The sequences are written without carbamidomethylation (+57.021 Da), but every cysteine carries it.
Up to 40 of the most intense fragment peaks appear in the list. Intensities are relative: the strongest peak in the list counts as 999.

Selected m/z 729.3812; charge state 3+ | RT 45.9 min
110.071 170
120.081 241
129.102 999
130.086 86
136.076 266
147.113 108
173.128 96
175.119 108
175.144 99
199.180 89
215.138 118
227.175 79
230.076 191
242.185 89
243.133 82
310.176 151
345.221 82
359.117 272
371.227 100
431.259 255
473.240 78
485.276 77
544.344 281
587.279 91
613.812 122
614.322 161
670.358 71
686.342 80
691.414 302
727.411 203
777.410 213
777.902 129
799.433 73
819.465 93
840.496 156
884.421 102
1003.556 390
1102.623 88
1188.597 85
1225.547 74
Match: LKEIVDYHNFQLVNYYK
Certainty: confident
PTMs: none; Precursor mass error: +0.4 ppm; Intensity explained: 40%; Backbone bonds with an ion: 9 of 16; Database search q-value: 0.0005; Neutral mass: 2185.122 Da
Annotated peaks:
129.102 y1-H2O
136.076 immonium Y
120.081 immonium F
110.071 immonium H
310.176 y2
147.113 y1
371.227 b3
587.279 y4
242.185 b2
130.086 y1-NH3
1188.597 y9
686.342 y5
473.240 y3
799.433 y6

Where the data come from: Digestion: trypsin. The spectra come from Q Exactive, and fragmentation was by HCD.